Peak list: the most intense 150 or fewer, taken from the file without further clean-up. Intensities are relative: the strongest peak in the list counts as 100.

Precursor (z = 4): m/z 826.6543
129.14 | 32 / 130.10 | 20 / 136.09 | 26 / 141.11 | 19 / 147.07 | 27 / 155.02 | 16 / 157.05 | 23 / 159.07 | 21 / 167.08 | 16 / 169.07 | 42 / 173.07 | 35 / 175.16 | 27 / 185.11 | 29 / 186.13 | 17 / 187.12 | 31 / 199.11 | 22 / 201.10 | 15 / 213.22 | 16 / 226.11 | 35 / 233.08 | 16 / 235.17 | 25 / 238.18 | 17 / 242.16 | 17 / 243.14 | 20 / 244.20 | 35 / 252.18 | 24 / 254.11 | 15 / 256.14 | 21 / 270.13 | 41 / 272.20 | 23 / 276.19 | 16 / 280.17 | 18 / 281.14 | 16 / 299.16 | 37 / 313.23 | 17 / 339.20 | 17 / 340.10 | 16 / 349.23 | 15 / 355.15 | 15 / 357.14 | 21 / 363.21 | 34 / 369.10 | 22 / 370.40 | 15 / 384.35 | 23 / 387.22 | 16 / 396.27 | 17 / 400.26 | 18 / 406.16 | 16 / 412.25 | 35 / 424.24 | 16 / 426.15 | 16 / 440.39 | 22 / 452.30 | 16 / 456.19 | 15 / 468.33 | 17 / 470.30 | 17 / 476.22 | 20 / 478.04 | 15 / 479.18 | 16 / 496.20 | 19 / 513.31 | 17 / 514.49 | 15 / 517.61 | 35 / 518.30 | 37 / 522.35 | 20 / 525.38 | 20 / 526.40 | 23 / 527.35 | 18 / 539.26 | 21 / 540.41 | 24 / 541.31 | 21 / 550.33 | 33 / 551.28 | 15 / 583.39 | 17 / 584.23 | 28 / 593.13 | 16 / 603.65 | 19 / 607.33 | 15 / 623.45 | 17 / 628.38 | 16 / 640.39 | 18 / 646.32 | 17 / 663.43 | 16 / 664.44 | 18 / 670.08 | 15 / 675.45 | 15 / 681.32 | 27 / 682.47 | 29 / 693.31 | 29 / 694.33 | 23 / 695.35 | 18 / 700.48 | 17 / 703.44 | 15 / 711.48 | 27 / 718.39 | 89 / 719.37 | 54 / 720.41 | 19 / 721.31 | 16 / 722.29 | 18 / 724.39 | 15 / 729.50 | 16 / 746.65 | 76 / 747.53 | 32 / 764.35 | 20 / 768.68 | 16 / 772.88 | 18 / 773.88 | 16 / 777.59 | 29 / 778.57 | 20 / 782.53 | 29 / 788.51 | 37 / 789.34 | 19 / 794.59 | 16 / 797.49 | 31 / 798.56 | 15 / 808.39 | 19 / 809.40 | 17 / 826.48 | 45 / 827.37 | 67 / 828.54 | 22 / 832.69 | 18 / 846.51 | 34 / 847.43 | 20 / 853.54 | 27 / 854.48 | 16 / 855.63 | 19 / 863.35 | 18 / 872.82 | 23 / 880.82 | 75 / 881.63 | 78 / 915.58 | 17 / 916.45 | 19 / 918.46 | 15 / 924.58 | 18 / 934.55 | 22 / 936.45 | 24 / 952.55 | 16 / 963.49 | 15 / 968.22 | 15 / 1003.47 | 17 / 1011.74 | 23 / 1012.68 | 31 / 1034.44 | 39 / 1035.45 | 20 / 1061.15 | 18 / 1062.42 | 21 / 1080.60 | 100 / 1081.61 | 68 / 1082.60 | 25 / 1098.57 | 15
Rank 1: TAS(+79.97)PLSTAAATMVSSSPATPSNIPHKPSQSTAK
Estimated probability: 50%
Alternatives: TASPLS(+79.97)TAAATMVSSSPATPSNIPHKPSQSTAK - 15%; TASPLSTAAAT(+79.97)MVSSSPATPSNIPHKPSQSTAK - 15%; TASPLST(+79.97)AAATMVSSSPATPSNIPHKPSQSTAK - 5%; anything else - 15%
Positional isomers that this scan does not fully resolve.
From protein: CAP-Gly domain-containing linker protein 1 (Clip1, Q922J3)
Species: Mus musculus
Peak annotations, assuming the first: y1 = 147.07, y7 = 718.39, y8 = 846.51, y10 = 1080.60, y14^2 = 746.65, y17^2 = 880.82, y19^2 = 968.22, y20^2 = 1011.74, y21^2 = 1061.15, b2 = 173.07, b5 = 550.33, y1-H2O = 129.14, y2-NH3 = 201.10, b3-H3PO4 = 242.16, b4-H3PO4 = 339.20, b5-H3PO4 = 452.30, b7-H3PO4 = 640.39, b11-H2O = 1034.44, y16^2 or y25^3 = 832.69, b5+i = 551.28, y7+i = 719.37, y8+i = 847.43, b11-H2O+i = 1035.45, y10+i = 1081.61

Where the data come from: Organism(s): Mus musculus. Spectra were acquired on Orbitrap Fusion Lumos. Fragments were measured at unit resolution, so match them within 0.5 m/z.